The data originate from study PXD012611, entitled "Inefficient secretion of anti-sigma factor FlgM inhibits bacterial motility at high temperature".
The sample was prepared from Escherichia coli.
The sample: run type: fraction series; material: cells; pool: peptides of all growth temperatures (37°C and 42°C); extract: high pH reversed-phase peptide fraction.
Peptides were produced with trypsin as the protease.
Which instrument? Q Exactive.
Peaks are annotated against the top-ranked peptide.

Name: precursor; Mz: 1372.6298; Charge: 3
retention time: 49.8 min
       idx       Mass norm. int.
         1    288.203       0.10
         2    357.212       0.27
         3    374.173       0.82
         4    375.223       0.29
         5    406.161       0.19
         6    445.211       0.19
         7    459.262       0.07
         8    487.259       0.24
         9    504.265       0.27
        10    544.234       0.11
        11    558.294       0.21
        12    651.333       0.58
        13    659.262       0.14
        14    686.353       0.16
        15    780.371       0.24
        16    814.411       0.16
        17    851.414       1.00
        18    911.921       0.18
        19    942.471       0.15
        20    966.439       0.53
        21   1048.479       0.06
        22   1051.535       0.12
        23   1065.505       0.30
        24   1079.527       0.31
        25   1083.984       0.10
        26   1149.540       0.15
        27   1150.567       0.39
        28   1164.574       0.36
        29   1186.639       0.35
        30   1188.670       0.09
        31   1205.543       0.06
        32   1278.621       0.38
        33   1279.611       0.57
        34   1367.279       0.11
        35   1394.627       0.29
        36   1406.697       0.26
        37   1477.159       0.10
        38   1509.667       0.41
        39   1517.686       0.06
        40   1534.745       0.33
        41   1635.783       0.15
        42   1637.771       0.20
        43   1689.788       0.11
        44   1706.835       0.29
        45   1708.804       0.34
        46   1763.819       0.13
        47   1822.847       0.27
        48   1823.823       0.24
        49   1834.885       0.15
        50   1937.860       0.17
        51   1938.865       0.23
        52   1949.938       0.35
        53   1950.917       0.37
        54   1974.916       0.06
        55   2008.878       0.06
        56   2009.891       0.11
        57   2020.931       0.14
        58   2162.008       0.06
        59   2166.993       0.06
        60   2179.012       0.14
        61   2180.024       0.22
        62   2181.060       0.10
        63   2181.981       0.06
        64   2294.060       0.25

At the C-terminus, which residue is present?
Lysine, K.

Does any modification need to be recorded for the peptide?
Yes, it is modified: deamidation on N22.

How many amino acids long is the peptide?
38 residues.

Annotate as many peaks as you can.
y3 +EVK = 375.223, y4 +E = 504.265, y5 +F = 651.333, y6 +E = 780.371, y7 +A = 851.414, y8 +D = 966.439, y9 +V = 1065.505, y10 +V = 1164.574, y11 +D = 1279.611, y12 +D = 1394.627, y13 +D = 1509.667, y14 +K = 1637.771, y15 +A = 1708.804, y16 +N = 1822.847, y16^2 = 911.921, y17 +N(deam) = 1937.860, y18 +A = 2008.878, y19^2 +S = 1048.479, y20 +A = 2166.993, y20^2 = 1083.984, y23^2 +GAD = 1205.543, b3 +LME = 374.173, b4 +I = 487.259, b5 +A = 558.294, b6 +Q = 686.353, b7 +Q = 814.411, b8 +Q = 942.471, b9 +H = 1079.527, b10 +A = 1150.567, b11 +Q = 1278.621, b12 +Q = 1406.697, b13 +Q = 1534.745, b14 +T = 1635.783, b15 +A = 1706.835, b16 +G = 1763.819, b17 +A = 1834.885, b18 +D = 1949.938, b19 +A = 2020.931, b21 +SA = 2179.012, b22 +N(deam) = 2294.060, y3-H2O = 357.212, b15-NH3 = 1689.788, b21-NH3 = 2162.008, b29-NH3^2 = 1517.686, a4 = 459.262, a9 = 1051.535, internal EFE = 406.161, internal MEIA = 445.211, y17+i = 1938.865, y18+i = 2009.891, b21+i = 2180.024

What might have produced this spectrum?
LMEIAQQQHAQQQTAGADASAN(deam)NAKDDDVVDAEFEEVK
ID confidence: 90%
Also possible: LMEIAQQQHAQQQTAGADASANN(deam)AKDDDVVDAEFEEVK (10%)
These differ only in where the modification sits.

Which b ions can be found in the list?
b3, b4, b5, b6, b7, b8, b9, b10, b11, b12, b13, b14, b15, b16, b17, b18, b19, b21 and b22.

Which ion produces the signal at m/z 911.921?
m/z: 911.921 | Ion: y16^2 | Description: the last 16 residues (NAKDDDVVDAEFEEVK), charge 2+

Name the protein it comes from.
Chaperone protein DnaK (dnaK, P0A6Z0), residues 598 to 635.